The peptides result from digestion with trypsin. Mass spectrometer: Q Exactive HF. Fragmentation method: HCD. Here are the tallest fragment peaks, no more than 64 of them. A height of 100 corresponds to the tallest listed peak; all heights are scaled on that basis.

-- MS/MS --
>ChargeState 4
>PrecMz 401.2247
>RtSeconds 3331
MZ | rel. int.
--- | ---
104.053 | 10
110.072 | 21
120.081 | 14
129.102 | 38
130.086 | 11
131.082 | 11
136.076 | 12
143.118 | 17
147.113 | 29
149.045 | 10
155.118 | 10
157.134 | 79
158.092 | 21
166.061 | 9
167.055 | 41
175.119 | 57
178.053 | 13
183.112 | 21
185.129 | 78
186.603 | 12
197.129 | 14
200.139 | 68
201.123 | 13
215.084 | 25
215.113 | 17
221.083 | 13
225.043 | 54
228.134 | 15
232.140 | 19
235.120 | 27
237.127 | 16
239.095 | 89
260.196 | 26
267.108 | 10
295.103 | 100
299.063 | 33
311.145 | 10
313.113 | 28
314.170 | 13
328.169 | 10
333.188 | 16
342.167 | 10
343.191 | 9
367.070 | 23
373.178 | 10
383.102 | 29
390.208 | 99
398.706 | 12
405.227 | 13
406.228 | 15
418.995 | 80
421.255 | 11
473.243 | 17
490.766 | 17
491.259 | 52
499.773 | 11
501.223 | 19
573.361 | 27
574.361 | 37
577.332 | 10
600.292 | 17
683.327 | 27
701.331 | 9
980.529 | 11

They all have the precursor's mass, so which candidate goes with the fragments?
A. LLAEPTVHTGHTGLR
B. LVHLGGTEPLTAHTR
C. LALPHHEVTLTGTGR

Candidate C. Ion types: b and y; matched: 1 for A, 1 for B and 7 for C.

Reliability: 0.99
Assignments:
- y1, 175.119
- y2, 232.140
- y3, 333.188
- y4, 390.208
- y5, 491.259
- b2, 185.129
- b9^2, 499.773
- y1-NH3, 158.092
- y2-NH3, 215.113
- y4-NH3, 373.178
- y4-H2O^2, 186.603
- y5-H2O, 473.243
- y5-H2O^2, 237.127
- b9-H2O, 980.529
- b9-H2O^2, 490.766
- a2, 157.134
- internal PHHE, 501.223
- internal PHHEV, 600.292
- internal PHHEVT, 701.331
- imm H, 110.072